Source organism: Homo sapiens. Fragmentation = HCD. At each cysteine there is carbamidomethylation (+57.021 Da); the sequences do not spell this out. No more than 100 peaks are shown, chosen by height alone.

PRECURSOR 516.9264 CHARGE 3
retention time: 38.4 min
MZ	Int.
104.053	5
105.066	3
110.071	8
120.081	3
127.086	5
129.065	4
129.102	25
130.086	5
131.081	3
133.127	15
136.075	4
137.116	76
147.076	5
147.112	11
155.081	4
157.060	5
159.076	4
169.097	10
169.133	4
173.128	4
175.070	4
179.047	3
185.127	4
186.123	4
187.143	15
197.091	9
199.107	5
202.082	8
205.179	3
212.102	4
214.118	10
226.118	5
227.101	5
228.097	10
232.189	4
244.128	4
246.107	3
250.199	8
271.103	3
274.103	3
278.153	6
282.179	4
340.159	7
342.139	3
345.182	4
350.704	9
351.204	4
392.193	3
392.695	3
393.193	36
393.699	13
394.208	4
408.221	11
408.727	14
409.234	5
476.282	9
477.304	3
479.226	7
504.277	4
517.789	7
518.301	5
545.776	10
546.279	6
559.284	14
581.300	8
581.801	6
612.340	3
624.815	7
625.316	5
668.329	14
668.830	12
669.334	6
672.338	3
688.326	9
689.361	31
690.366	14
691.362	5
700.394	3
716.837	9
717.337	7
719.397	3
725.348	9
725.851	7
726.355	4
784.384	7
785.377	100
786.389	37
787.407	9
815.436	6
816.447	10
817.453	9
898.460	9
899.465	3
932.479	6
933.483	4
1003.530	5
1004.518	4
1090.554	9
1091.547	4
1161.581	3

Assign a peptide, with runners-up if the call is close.
1. VNSSASADKPLSNMK, probability 0.99

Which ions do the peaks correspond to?
104.053 = Imm-M, 129.102 = y1-18, 130.086 = y1-17, 147.112 = y1, 186.123 = a2, 197.091 = b2-17, 214.118 = b2, 228.097 = int. SSA-18, 246.107 = int. SSA, 274.103 = int. SAD, 278.153 = y2, 345.182 = y6^2, 392.193 = y3, 409.234 = y7^2, 479.226 = y4, 545.776 = y10^2, 546.279 = y10^2+i, 581.300 = y11^2, 581.801 = y11^2+i, 624.815 = y12^2, 625.316 = y12^2+i, 668.329 = y13^2, 668.830 = y13^2+i, 669.334 = y13^2+2i, 672.338 = y6-17, 689.361 = y6, 690.366 = y6+i, 716.837 = y14-17^2, 717.337 = y14-17^2+i, 725.348 = y14^2, 725.851 = y14^2+i, 726.355 = y14^2+2i, 932.479 = y8, 933.483 = y8+i, 1003.530 = y9, 1090.554 = y10, 1091.547 = y10+i, 1161.581 = y11

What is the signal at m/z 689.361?
The peak at m/z 689.361 is assigned to y6, which represents the last 6 residues (PLSNMK), charge 1+.

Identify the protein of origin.
Poly [ADP-ribose] polymerase 1 (PARP1, P09874), residues 380 to 394.